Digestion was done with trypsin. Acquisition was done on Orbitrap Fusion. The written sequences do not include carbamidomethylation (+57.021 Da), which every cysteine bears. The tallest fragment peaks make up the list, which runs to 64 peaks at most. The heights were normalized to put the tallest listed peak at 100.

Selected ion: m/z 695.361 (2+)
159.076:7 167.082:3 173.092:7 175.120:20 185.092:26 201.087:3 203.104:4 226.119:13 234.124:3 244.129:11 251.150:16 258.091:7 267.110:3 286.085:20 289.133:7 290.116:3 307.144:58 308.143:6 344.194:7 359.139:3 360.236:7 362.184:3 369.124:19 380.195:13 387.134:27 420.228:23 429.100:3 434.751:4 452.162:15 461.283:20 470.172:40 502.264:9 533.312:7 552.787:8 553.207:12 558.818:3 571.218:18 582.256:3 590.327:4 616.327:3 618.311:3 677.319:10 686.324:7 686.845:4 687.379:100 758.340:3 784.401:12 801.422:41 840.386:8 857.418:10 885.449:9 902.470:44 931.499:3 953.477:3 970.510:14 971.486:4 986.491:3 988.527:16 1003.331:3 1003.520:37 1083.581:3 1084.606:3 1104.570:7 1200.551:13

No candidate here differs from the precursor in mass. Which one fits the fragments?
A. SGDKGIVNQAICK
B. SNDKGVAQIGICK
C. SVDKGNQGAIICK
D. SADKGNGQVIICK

Option D.

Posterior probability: 0.99
Fragment ions: b2 (159.076), y2-H2O (289.133), y2-NH3 (290.116), y2 (307.144), y3 (420.228), y4 (533.312), y10 2+ (558.818), y11 2+ (616.327), p-NH3 2+ (686.845), b8 (758.340), b9-NH3 (840.386), b9 (857.418), y8 (931.499), b10-NH3 (953.477), b10 (970.510), y9-NH3 (971.486), y9 (988.527), b11 (1083.581)